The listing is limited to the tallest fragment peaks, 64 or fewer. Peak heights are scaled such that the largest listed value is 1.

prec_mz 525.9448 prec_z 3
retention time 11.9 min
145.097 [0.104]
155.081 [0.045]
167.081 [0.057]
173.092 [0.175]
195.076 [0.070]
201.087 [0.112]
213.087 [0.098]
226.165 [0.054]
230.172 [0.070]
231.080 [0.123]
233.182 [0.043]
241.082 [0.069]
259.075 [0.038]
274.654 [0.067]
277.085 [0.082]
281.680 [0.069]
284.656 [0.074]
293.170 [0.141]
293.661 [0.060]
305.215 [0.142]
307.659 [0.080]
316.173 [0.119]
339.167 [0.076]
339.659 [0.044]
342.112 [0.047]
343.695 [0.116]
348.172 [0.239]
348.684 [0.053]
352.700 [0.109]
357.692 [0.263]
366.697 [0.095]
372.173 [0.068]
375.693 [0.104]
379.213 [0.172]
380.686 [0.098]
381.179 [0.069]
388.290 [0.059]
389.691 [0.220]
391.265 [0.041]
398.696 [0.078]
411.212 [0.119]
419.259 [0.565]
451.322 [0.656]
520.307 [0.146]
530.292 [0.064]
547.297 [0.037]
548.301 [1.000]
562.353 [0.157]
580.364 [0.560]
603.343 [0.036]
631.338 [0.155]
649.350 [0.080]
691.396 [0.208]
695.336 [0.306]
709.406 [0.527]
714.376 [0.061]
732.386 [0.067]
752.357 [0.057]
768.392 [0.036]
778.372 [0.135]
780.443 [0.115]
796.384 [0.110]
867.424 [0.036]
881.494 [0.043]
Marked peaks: 451.322 y1 | 226.165 y1^2 | 580.364 y2 | 709.406 y3 | 780.443 y4 | 881.494 y5 | 419.259 b1 | 548.301 b2 | 695.336 b3 | 796.384 b4 | 867.424 b5 | 562.353 y2-18 | 281.680 y2-18^2 | 691.396 y3-18 | 530.292 b2-18 | 631.338 b3-64 | 732.386 b4-64 | 778.372 b4-18 | 391.265 a1 | 520.307 a2 | 768.392 a4 | 145.097 int(TA-28) | 155.081 int(TA-18) | 173.092 int(TA) | 201.087 int(AE) | 259.075 int(EM(ox)-18) | 277.085 int(EM(ox)) | 305.215 tag ion
Call: (tmtpro)-NEM(ox)TAEEK(tmtpro)
Conf.: 99%
Mods: a TMTpro tag on the N-terminus, oxidation on M3 and a TMTpro tag on K8
Chemical formula: C53[13C]14H112N12[15N]4O24S
Explained intensity: 63%
Backbone bonds with an ion: 7 of 7
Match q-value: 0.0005
Source protein: FACT complex subunit SPT16 (SUPT16H, Q9Y5B9)
Precursor neutral mass: 1574.813 Da

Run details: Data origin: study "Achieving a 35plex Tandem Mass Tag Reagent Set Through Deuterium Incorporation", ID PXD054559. Sample from Homo sapiens. Experimental condition: material: cells. Cleaved with trypsin. Fragment ions were generated by HCD.